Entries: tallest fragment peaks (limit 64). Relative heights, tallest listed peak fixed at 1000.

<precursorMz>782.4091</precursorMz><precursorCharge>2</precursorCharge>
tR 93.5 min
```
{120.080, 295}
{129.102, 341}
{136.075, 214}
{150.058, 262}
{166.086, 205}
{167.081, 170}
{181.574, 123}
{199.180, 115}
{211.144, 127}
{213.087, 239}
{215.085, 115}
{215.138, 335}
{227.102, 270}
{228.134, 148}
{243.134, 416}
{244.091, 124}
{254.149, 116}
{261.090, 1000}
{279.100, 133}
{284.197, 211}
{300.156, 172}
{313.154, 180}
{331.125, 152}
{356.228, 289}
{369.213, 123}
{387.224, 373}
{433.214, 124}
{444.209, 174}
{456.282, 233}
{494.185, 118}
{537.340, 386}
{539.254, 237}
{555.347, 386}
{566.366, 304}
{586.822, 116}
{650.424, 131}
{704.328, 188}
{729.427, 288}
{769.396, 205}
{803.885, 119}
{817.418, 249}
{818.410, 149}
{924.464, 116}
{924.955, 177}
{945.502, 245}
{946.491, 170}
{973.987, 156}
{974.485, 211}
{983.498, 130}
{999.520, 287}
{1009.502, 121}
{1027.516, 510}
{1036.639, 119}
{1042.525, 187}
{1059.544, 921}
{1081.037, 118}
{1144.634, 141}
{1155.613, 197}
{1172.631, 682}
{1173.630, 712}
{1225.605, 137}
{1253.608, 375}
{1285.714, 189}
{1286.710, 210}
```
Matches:
1. KNLPIYSENIIEM [almost certain]
PTMs: none; Elemental formula: C70H114N16O22S; Calculated mass: 1562.8014 Da; Bond coverage: 8 of 12; From protein: Myosin-10 (MYH10, P35580); Observed mass: 1562.804 Da; Specificity: one end was not made by the enzyme; Stretches of unproven order: K1-L3, P4-I5, S7-E8
Peak assignments: Y immonium (136.075); y1 (150.058); y2-H2O (261.090); y2 (279.100); int SEN (331.125); b3 (356.228); int SENI (444.209); int YSEN (494.185); b5 (566.366); b10(2+) (586.822); int PIYSEN (704.328); b6 (729.427); b8 (945.502); b9-NH3 (1042.525); b9 (1059.544); a10 (1144.634); b10-NH3 (1155.613); b10 (1172.631); b10+i (1173.630); b11 (1285.714); b11+i (1286.710)

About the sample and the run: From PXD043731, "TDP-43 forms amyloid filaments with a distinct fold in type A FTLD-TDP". Taxon: Homo sapiens. The peptides come from proteins digested with chymotrypsin. For these measurements the instrument was Orbitrap Eclipse and fragmentation was done by HCD.